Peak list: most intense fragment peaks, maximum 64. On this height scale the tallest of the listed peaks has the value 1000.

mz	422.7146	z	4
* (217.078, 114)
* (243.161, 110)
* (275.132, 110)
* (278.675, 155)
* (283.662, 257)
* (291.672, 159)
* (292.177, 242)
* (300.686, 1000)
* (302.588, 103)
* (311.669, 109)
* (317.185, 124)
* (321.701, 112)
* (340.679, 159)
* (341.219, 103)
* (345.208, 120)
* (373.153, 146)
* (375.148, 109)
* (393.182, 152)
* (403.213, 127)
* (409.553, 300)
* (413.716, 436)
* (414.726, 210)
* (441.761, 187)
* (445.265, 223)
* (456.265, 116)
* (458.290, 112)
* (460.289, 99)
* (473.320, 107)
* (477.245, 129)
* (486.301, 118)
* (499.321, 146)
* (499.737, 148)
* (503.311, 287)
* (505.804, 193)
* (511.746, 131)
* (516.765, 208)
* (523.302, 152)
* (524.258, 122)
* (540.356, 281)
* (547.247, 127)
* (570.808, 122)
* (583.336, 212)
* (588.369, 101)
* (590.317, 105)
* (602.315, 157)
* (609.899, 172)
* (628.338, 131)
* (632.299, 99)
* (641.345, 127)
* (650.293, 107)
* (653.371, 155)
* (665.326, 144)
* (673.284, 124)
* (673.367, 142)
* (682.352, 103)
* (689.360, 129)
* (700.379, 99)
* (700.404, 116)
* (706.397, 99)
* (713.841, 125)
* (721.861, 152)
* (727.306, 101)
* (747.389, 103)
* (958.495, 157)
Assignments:
602.315: y5
673.367: y6 +A
524.258: y9-NH3++
Peptide call: IAGADVPMPYAANLER [long shot] or [Carbamidomethyl]-SVLKC[Carbamidomethyl]PTNTSSPPSR [long shot]
The evidence is split between these peptides.
Neutral mass: 1686.829 Da

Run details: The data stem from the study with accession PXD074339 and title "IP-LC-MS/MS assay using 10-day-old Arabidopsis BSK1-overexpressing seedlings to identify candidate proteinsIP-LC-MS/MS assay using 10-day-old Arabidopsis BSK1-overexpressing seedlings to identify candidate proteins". Organism: Arabidopsis thaliana. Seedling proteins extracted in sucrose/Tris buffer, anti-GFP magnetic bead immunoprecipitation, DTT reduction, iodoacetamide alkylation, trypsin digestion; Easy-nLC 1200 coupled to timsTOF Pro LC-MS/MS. The sample: material: seedlings; time: 10 days; extract: anti-GFP immunoprecipitation. Digestion was done with trypsin. Spectra were recorded on timsTOF Pro using CID fragmentation.